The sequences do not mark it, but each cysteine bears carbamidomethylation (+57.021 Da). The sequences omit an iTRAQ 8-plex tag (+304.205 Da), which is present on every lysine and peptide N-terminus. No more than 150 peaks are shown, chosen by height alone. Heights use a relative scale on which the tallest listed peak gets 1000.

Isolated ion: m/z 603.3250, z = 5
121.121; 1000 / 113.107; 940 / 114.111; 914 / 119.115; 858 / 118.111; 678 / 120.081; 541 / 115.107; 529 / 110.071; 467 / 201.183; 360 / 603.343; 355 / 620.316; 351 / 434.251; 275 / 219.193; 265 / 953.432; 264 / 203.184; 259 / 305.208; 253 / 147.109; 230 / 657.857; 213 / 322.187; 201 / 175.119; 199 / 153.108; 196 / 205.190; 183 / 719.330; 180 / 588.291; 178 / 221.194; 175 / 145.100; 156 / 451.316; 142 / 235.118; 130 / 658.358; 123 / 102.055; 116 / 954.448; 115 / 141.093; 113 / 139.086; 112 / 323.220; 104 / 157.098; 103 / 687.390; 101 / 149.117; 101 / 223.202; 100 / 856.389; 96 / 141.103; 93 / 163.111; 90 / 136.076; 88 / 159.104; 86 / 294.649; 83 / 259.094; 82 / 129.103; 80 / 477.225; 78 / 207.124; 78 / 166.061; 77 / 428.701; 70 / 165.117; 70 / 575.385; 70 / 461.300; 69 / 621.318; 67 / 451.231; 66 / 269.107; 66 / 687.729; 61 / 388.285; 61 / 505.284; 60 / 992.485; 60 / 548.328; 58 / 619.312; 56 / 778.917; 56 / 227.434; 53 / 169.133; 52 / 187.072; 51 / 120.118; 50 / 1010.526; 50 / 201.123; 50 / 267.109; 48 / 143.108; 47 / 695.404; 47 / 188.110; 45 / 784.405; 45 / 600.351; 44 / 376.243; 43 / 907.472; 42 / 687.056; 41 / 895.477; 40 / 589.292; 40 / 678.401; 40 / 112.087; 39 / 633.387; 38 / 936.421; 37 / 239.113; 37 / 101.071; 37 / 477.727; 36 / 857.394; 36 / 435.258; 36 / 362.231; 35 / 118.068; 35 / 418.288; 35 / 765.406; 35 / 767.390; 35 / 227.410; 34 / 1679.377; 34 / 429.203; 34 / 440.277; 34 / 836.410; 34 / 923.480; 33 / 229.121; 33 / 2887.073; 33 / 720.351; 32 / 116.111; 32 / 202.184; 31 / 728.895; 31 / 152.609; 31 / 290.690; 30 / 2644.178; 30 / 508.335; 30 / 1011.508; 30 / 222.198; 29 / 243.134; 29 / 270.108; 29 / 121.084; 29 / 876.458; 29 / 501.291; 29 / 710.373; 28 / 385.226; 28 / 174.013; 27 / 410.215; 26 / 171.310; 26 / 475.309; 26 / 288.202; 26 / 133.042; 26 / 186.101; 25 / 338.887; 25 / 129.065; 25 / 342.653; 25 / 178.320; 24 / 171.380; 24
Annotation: y1 175.119 | y2 322.187 | y3 451.231 | y4 588.291 | y4^2+ 294.649 | y5 719.330 | y6 856.389 | y6^2+ 428.701 | y7 953.432 | y7^2+ 477.225 | y9^2+ 728.895 | y12^2+ 907.472 | b1 434.251 | b3 620.316 | b4 767.390 | b5^2+ 600.351 | b6^2+ 657.857 | b8^2+ 778.917 | b10^3+ 687.390 | y7-NH3 936.421 | y10-H2O^2+ 784.405 | int(EAK) 633.387 | int(DFK) 695.404 | immonium E 102.055 | immonium H 110.071 | immonium R-NH3 112.087 | reporter ion 113.107 | reporter ion 114.111 | reporter ion 115.107 | reporter ion 116.111 | reporter ion 118.111 | reporter ion 119.115 | reporter ion 120.118 | reporter ion 121.121 | y6^2+ isotope 429.203 | b1 isotope 435.258 | y7^2+ isotope 477.727 | y4 isotope 589.292 | b3 isotope 621.318 | b6^2+ isotope 658.358 | b10^3+ isotope 687.729 | y6 isotope 857.394
Proposed peptide: EADFKDLEAKPHMHEFR
Match confidence: 99%
Formula: C114[13C]21H210N35[15N]3O37S
Precursor mass error: -5.6 ppm
Matched intensity: 56%
Cleavages seen: 13 of 16
Species: Capra hircus
Neutral mass: 3011.589 Da
Order not shown by the fragments: A2-D3, L7-E8, A9-K10

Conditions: Derived from Capra hircus. Protein cleavage by trypsin. For these measurements the instrument was Q Exactive HF.